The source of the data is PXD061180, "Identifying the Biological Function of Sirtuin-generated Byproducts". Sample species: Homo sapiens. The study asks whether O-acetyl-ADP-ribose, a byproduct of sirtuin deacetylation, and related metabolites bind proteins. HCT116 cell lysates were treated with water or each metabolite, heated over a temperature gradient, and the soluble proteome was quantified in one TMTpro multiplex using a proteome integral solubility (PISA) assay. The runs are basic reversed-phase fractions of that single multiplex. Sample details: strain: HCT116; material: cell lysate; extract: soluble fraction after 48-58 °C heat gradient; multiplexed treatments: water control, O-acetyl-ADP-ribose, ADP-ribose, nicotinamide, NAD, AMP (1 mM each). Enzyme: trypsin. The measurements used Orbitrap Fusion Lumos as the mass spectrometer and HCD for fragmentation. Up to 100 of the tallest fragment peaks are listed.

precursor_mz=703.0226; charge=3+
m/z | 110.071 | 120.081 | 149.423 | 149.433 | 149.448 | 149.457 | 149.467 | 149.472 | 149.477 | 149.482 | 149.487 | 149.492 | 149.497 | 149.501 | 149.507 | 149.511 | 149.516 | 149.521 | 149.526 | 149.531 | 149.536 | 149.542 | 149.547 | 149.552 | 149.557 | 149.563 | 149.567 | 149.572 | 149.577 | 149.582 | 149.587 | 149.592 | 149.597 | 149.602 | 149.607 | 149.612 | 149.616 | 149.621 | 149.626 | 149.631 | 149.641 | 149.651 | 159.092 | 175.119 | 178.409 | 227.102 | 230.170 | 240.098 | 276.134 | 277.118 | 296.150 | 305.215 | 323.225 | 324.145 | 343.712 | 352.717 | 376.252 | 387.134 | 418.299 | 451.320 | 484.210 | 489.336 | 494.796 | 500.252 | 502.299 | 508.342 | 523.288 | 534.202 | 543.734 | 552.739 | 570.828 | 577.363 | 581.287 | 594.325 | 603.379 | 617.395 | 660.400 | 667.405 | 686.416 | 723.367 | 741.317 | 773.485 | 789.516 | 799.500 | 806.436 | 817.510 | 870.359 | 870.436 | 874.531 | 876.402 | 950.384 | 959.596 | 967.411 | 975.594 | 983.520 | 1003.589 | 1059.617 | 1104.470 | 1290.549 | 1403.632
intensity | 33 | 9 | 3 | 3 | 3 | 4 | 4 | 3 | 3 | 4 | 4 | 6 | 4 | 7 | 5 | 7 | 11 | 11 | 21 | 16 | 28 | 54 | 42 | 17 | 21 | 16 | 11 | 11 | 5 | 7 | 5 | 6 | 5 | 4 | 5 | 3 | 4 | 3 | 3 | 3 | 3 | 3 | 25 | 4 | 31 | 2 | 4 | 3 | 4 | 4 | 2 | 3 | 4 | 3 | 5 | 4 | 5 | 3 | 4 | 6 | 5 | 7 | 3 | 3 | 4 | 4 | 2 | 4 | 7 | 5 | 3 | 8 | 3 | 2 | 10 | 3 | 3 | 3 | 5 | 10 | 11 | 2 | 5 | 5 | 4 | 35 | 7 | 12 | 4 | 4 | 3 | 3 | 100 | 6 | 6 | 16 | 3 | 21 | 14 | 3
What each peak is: 175.119 y(1) +R; 581.287 y(4) +FVC(+57.02); 741.317 y(5) +C(+57.02); 870.359 y(6) +E; 967.411 y(7) +P; 484.210 y(7)++; 1104.470 y(8) +H; 552.739 y(8)++; 1290.549 y(9) +W; 1403.632 y(10) +L; 376.252 b(1) +(+304.21)-A; 489.336 b(2) +L; 603.379 b(3) +N; 817.510 b(5) +TL; 1003.589 b(6) +W; 570.828 b(7)++ +H; 950.384 y(7)-NH3; 543.734 y(8)-H2O++; 686.416 b(4)-H2O; 799.500 b(5)-H2O; 789.516 a(5); 975.594 a(6); 387.134 internal PEC(+57.02); 534.202 internal PEC(+57.02)F; 110.071 imm. H; 120.081 imm. F; 159.092 imm. W; 305.215 whole tag
Best hit: (+304.21)-ALNTLWHPEC(+57.02)FVC(+57.02)R
Assignment confidence: 99%
Formula: C88[13C]7H144N24[15N]2O24S2 | Precursor mass error: -0.2 ppm | Bond coverage: 11 of 13 | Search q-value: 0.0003 | Protein's organism: Homo sapiens | Termini: one end was not made by the enzyme | Residues the ladder does not order: F11-C13